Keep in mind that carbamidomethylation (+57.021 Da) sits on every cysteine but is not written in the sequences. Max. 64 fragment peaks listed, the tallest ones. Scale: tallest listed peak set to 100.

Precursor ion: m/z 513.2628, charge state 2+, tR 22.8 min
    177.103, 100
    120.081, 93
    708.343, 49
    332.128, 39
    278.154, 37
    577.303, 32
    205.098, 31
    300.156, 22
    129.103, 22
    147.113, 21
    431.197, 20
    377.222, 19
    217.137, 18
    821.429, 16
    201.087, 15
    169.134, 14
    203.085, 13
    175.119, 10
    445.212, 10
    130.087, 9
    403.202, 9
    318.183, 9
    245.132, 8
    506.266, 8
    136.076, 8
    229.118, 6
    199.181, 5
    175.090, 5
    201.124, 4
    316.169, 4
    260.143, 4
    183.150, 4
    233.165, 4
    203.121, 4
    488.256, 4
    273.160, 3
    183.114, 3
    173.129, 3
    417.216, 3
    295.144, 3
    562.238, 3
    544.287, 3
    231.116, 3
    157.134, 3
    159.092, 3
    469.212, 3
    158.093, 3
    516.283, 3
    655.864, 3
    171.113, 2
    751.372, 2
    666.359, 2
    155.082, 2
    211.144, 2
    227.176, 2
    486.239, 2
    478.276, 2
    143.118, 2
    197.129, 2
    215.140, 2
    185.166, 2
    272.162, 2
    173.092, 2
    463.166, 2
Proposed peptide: GFIMAEVMK (firm)
Modified residues: none
Monoisotopic mass: 1024.5086 Da
Explained intensity: 83%
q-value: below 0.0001
From protein: Obg-like ATPase 1 (OLA1, Q9NTK5)
Position in protein: 341-349
Protein's organism: Homo sapiens
Residues the ladder does not order: G1-F2
Assignments:
177.10	a2+
120.08	immonium F
708.34	y6+
332.13	int. MAE
278.15	y2+
577.30	y5+
205.10	b2+
300.16	int. AEV
129.10	y1-H2O+
147.11	y1+
431.20	int. MAEV
377.22	y3+
217.14	int. IM-CO
821.43	y7+
201.09	int. AE
203.09	int. MA
445.21	int. IMAE
130.09	y1-NH3+
318.18	b3+
245.13	int. IM
506.27	y4+
229.12	int. EV
175.09	int. MA-CO
201.12	int. EV-CO
316.17	int. IMA
260.14	y2-H2O+
203.12	int. VM-CO
488.26	y4-H2O+
231.12	int. VM
173.09	int. AE-CO

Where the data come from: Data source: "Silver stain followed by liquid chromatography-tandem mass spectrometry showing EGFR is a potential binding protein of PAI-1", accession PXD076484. Derived from Homo sapiens. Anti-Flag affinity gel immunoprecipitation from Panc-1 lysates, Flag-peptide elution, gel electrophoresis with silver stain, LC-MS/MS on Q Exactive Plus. The peptides come from proteins digested with trypsin. Tandem mass spectra were obtained on Q Exactive Plus by means of HCD fragmentation.